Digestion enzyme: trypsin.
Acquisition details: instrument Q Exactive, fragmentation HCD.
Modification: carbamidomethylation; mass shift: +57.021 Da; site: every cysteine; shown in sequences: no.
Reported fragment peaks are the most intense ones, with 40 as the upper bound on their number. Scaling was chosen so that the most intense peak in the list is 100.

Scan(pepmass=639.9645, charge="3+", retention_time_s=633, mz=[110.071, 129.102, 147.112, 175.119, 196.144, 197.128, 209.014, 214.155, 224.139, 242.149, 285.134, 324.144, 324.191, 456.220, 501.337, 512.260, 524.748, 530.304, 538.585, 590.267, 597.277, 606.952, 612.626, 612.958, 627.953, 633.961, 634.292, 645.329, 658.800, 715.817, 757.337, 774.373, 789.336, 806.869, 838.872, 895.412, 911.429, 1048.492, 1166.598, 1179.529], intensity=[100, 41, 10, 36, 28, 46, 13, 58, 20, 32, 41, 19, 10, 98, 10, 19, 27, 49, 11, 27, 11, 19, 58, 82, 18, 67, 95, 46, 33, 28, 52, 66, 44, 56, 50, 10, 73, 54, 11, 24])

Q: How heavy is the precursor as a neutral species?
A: 1916.872 Da, which is the difference m/z − 1.00728 multiplied by 3.

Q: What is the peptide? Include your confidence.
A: QLVM(+15.99)NHMHHEDQQVR, very high

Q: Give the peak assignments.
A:
m/z 110.071: Imm-H
m/z 175.119: y1
m/z 214.155: a2
m/z 224.139: b2-H2O
m/z 242.149: b2
m/z 324.191: b3-NH3
m/z 456.220: y7^2
m/z 524.748: y8^2
m/z 530.304: y4
m/z 590.267: y9^2
m/z 597.277: y14^3
m/z 633.961: prec-H2O^3
m/z 634.292: prec-NH3^3
m/z 645.329: y5
m/z 658.800: y10^2
m/z 715.817: y11^2
m/z 757.337: y6-NH3
m/z 774.373: y6
m/z 789.336: y12^2
m/z 806.869: y13-CH4SO^2
m/z 838.872: y13^2
m/z 895.412: y14^2
m/z 911.429: y7
m/z 1048.492: y8
m/z 1179.529: y9